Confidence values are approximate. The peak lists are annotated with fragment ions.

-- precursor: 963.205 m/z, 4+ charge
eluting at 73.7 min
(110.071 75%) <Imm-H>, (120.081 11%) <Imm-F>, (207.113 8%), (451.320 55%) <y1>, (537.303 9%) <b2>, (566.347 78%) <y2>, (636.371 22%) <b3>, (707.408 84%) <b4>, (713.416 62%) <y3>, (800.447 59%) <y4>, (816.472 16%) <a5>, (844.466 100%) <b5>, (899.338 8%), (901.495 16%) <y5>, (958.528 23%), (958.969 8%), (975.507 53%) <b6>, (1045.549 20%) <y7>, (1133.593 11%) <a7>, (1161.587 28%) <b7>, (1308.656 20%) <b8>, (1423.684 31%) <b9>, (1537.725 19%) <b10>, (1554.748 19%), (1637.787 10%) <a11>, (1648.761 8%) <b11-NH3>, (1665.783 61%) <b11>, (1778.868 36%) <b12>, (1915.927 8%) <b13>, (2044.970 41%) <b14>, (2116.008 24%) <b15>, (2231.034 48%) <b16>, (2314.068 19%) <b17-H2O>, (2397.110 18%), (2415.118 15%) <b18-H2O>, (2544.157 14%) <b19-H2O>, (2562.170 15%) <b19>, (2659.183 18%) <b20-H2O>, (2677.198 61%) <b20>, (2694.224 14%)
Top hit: [TMTpro]-MTVAHMWFDNQIHEADTTEDQSGTSFDK[TMTpro]
Reliability: 99%
Elemental formula: C154[13C]14H251N39[15N]4O56S2
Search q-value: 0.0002
Protein match: Sodium/potassium-transporting ATPase subunit alpha-3 (Atp1a3, P06687)
Order not shown by the fragments: M1-T2, T17-E19, S22-G23

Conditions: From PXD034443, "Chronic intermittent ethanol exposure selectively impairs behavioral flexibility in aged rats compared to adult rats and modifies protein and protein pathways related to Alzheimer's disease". The material is from Rattus norvegicus. The sample was digested using trypsin. Instrument = Q Exactive HF.